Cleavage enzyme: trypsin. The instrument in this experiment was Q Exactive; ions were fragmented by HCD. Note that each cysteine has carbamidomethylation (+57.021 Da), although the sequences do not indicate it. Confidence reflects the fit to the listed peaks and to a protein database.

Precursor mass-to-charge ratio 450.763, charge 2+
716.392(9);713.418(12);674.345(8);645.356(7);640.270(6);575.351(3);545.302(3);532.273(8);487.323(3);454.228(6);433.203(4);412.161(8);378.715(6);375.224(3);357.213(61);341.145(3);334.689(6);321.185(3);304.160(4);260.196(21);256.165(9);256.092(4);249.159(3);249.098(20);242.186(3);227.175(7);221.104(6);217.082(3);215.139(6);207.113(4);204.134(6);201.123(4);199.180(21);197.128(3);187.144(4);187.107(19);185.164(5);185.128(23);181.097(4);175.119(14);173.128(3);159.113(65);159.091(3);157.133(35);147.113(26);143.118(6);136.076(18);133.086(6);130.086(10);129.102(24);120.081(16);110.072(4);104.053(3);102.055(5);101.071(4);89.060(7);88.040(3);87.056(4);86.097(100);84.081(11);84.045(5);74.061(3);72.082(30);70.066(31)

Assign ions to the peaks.
175.119: y1 +R, 304.160: y2 +E, 433.203: y3 +E, 532.273: y4 +V, 645.356: y5 +L, 716.392: y6 +A, 185.128: b2 +AL, 256.165: b3 +A, 157.133: a2, 72.082: Imm-V, 84.045: Imm-E-H2O, 86.097: Imm-L/I, 102.055: Imm-E

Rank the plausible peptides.
* ALALVEER - 0.90

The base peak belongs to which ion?
m/z 86.097 is due to Imm-L/I, that is, the immonium ion of leucine or isoleucine.

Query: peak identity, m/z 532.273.
The signal at m/z 532.273 is annotated y4: the last 4 residues (VEER), charge 1+.

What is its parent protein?
Solute carrier family 4 member 11 (SLC4A11, Q8NBS3), residues 715 to 722.

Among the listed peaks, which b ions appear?
b2 and b3.